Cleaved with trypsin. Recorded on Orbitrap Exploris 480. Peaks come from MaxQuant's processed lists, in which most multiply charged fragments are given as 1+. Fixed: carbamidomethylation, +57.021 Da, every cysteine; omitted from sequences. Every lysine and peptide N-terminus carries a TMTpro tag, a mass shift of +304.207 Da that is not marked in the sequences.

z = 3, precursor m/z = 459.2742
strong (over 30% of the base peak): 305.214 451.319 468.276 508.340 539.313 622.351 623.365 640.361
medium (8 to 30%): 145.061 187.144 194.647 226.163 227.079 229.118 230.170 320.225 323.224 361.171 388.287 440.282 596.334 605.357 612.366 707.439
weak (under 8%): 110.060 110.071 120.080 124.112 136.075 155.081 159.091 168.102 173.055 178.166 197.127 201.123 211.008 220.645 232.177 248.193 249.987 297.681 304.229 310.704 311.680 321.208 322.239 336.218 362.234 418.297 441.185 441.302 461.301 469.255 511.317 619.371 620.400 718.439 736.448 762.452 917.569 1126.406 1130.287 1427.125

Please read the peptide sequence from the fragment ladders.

Converting the precursor at m/z 459.2742 (3+) to neutral mass gives 1374.801 Da.

y ions in order from the C-terminus, measured from water plus a proton (19.018):
y1 451.319: +432.301 = K(+304.21)
y2 508.340: +57.021 = G
y3 623.365: +115.025 = D
y4 736.448: +113.083 = L/I
From the end of the y ladder to the whole peptide (MH+): 639.36 = an unread stretch

We read the b series from the N-terminus, starting from a proton (1.007):
b1 468.276: +467.269 = Y with the terminal +304.21
b2 539.313: +71.037 = A
b3 640.361: +101.048 = T

Answer: the peptide is YATIDGK, with calculated mass 1374.800 Da. Caveat: nothing in these steps tells L from I.

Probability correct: 99%
Fragment ions: 136.075 Y immonium; 145.061 int(DG-CO); 173.055 int(DG); 201.123 int(ID-CO); 226.163 y1(2+); 229.118 int(ID); 305.214 intact tag; 440.282 a1; 451.319 y1; 468.276 b1; 508.340 y2; 511.317 a2; 539.313 b2; 605.357 y3-H2O; 612.366 a3; 622.351 b3-H2O; 623.365 y3; 640.361 b3; 718.439 y4-H2O; 736.448 y4